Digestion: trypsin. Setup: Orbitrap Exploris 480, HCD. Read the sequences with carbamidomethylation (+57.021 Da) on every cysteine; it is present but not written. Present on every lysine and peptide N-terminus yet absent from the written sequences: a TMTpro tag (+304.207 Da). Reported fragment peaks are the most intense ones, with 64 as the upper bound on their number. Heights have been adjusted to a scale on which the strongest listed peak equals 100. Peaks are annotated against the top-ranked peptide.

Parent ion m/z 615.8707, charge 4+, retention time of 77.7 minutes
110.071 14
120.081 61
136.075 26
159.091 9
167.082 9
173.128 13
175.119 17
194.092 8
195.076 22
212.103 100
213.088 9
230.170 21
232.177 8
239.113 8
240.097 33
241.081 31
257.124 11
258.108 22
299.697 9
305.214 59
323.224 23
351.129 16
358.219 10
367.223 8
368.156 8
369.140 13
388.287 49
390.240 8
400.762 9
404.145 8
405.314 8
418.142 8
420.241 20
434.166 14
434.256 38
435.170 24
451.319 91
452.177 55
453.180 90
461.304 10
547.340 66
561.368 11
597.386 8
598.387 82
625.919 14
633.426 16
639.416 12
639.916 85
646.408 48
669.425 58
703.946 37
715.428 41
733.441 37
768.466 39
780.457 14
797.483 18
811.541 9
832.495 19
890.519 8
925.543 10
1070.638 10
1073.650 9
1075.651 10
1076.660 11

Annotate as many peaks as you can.
451.319  y1 +K
598.387  y2 +F
299.697  y2 2+
669.425  y3 +A
797.483  y4 +Q
925.543  y5 +Q
434.256  b1 +E
547.340  b2 +L
646.408  b3 +V
733.441  b4 +S
639.916  b6 2+ +LK
703.946  b7 2+ +Q
768.466  b8 2+ +E
832.495  b9 2+ +Q
780.457  y4-NH3
715.428  b4-H2O
240.097  int(QE-H2O)
257.124  int(QQ)
258.108  int(QE)
561.368  int(KQ)
633.426  int(SLK)
120.081  imm(F)
305.214  cleaved tag

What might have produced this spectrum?
ELVSLKQEQQAFK - confident

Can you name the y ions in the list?
y1, y2, y3, y4 and y5.

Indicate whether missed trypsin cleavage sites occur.
The chain stayed uncut after K6, which makes 1.